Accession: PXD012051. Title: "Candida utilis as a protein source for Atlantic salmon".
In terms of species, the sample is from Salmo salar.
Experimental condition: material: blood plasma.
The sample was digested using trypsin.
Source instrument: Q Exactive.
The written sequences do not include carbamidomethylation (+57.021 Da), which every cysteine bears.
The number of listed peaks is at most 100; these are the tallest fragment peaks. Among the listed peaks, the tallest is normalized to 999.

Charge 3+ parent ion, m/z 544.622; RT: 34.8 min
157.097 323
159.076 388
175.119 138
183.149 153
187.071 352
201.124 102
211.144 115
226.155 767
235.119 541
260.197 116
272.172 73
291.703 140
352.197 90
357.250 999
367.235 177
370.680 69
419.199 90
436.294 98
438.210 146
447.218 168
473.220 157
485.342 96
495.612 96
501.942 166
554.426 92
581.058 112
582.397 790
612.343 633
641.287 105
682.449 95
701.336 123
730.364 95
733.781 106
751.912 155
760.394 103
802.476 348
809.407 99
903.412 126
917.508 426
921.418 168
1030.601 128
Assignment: EPHTHLDGYPKPLK, probability 0.99
Mods: none
Theoretical neutral mass: 1630.8467 Da
Bonds covered: 8 of 13
Precursor neutral mass: 1630.844 Da
Residues the ladder does not order: P2-H5, G8-Y9, L13-K14
What each peak is: y3 at 357.250 | y5 at 582.397 | y8 at 917.508 | y7 at 802.476 | y13 2+ at 751.912 | y5 2+ at 291.703 | y9 at 1030.601 | int(PHTHLD) at 701.336 | y2 at 260.197 | int(PKPL) at 436.294 | y4 at 485.342 | int(THL) at 352.197